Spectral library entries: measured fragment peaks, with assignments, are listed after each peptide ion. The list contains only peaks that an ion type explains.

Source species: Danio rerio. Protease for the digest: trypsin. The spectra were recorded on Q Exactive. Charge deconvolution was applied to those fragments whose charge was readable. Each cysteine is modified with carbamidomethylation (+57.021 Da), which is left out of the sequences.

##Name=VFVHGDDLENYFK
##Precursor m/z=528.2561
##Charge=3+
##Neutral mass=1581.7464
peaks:
  102.055|279 <imm E>
  110.072|624 <imm H>
  120.081|999 <imm F>
  129.102|404 <y1-H2O+>
  130.086|260 <y1-NH3+>
  136.076|557 <imm Y>
  147.113|480 <y1+>
  219.149|500 <a2+>
  237.134|218 <internal VH>
  244.093|120 <internal EN>
  247.144|110 <b2+>
  294.181|406 <y2+>
  384.202|159 <internal FVH>
  425.139|248 <internal HGDD>
  457.242|136 <y3+>
  571.286|280 <y4+>
  682.314|131 <y5-H2O+>
  700.331|219 <y5+>
  742.347|108 <y12++>
  770.343|528 <b7+>
  855.434|166 <a8+>
  883.419|126 <b8+>
  1100.482|427 <y9+>
  1219.530|134 <y10-H2O+>
  1237.547|940 <y10+>
  1336.612|109 <y11+>
Probability: 99%